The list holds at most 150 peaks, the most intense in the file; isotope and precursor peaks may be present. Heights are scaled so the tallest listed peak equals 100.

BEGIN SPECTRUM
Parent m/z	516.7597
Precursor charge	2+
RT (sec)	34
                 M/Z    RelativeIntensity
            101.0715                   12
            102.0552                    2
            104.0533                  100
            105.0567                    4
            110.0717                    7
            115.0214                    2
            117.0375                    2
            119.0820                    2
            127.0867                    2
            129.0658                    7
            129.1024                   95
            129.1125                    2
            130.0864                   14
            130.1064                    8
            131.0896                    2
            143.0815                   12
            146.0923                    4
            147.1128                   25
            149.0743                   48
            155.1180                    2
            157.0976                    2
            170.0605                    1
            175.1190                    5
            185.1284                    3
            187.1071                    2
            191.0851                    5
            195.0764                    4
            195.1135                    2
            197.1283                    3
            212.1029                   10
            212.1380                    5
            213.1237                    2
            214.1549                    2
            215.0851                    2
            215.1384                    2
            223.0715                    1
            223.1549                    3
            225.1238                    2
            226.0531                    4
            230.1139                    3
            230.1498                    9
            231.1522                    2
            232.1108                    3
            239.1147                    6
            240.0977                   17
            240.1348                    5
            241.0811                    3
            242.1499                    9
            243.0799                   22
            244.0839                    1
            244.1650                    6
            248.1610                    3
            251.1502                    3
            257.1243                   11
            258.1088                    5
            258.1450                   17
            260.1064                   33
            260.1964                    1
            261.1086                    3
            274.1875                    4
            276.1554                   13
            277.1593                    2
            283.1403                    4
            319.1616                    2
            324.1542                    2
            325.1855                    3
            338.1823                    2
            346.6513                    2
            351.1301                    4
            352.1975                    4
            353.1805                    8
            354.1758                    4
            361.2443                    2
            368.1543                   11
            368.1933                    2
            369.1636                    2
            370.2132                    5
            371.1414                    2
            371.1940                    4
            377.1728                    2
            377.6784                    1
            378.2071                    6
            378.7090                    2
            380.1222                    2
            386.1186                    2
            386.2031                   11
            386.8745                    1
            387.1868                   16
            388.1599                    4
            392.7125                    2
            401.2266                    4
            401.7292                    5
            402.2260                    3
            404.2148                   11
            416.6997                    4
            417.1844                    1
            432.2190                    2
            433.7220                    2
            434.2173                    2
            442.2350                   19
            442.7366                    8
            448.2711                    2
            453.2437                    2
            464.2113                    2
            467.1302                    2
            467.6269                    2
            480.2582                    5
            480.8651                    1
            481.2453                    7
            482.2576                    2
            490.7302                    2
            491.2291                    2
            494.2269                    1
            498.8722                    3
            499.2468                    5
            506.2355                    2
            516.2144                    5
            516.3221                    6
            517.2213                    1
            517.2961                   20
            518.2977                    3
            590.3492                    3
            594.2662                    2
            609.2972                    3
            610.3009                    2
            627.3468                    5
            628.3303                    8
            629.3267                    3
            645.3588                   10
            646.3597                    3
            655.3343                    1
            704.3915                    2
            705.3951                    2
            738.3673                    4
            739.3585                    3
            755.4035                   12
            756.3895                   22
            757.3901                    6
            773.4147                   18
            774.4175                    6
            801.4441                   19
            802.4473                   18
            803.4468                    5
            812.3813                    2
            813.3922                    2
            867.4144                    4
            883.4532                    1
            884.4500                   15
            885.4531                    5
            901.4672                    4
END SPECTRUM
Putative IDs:
1. MQQQLQEK, firm
Chemical formula: C42H73N13O15S | Theoretical neutral mass: 1031.5070 Da | Precursor error: -2.1 ppm | Cleavages seen: 6 of 7 | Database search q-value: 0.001 | Protein: Leucine-rich repeat-containing protein DDB_G0290503 isoform X1 (LOC106569441, A0ABM3CUI0) | Protein positions: 2079-2086 | Residues the ladder does not order: Q4-L5
Fragment assignments: 104.0533 imm(M); 129.1024 y1-H2O; 260.1064 b2; 147.1128 y1; 243.0799 b2-NH3; 756.3895 y6-NH3; 442.2350 y7-H2O²⁺; 773.4147 y6; 240.0977 int QE-H2O; 258.1450 y2-H2O; 387.1868 y3-NH3; 884.4500 y7-NH3; 130.0864 y1-NH3; 276.1554 y2; 101.0715 imm(Q); 755.4035 y6-H2O; 404.2148 y3; 386.2031 y3-H2O; 257.1243 int QQ; 645.3588 y5; 242.1499 int QL; 353.1805 int LQE-H2O; 130.1064 y1-H2O M+1; 442.7366 y7-H2O²⁺ M+1; 628.3303 y5-NH3; 757.3901 y6-NH3 M+1; 378.2071 y6-H2O²⁺; 774.4175 y6 M+1; 627.3468 y5-H2O; 258.1088 int QE; 885.4531 y7-NH3 M+1; 371.1940 int LQE; 105.0567 imm(M) M+1; 901.4672 y7; 230.1139 int QE-CO; 646.3597 y5 M+1; 261.1086 b2 M+1; 232.1108 a2; 739.3585 b6-H2O; 371.1414 b3-NH3; 214.1549 int QL-CO; 378.7090 y6-H2O²⁺ M+1; 277.1593 y2 M+1; 102.0552 imm(E); 131.0896 y1-NH3 M+1; 244.0839 b2-NH3 M+1

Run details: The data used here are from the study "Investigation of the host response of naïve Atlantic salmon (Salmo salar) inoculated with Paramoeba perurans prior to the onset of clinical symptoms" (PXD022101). The origin of the sample is Salmo salar. Sample details: material: blood serum. The proteins underwent trypsin digestion. MS2 spectra: HCD, acquired on Q Exactive.